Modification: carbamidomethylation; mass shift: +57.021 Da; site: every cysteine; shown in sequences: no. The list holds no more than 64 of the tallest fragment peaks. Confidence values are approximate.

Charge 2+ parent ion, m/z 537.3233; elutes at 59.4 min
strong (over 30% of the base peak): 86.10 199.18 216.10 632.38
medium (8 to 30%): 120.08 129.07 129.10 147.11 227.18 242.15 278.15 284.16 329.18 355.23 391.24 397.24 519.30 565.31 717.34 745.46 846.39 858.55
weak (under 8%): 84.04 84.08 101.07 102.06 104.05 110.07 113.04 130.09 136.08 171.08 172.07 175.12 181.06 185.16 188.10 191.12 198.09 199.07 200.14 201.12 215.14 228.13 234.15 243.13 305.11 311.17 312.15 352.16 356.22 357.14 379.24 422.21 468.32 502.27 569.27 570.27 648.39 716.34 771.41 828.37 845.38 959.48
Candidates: {"TNLILQLMK": "near certain"}
Modifications: none | Molecular formula: C48H88N12O13S | Error: +0.6 ppm | Explained intensity: 59% | Backbone bonds with an ion: 7 of 8 | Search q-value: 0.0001 | Organism: Psylliodes chrysocephalus | Residues whose order the peaks leave open: T1-N2
Identified fragments: y1 (147.11); y2 (278.15); y3 (391.24); y4 (519.30); y5 (632.38); y6 (745.46); y7 (858.55); b2 (216.10); b3 (329.18); y1-H2O (129.10); y1-NH3 (130.09); y4-NH3 (502.27); b2-H2O (198.09); b2-NH3 (199.07); b3-H2O (311.17); b3-NH3 (312.15); a2 (188.10); int. NL-CO (200.14); int. NL (228.13); int. LQ (242.15); int. ILQ (355.23); int. LILQ (468.32); immonium Q-NH3 (84.04); immonium K-NH3 (84.08); immonium L/I (86.10); immonium Q (101.07); immonium M (104.05)
Likely co-fragmented peptide: ILEFFGMSK [z=2] - b2 (227.18); y2 (234.15); y4 (422.21); y5 (569.27); y6 (716.34); y7 (845.38)

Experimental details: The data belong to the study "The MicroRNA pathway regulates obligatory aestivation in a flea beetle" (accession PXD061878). Organism(s): Psylliodes chrysocephalus. The sample: material: whole body, adult females (pool of 4). Proteins were proteolysed with trypsin. Acquired on Q Exactive with HCD.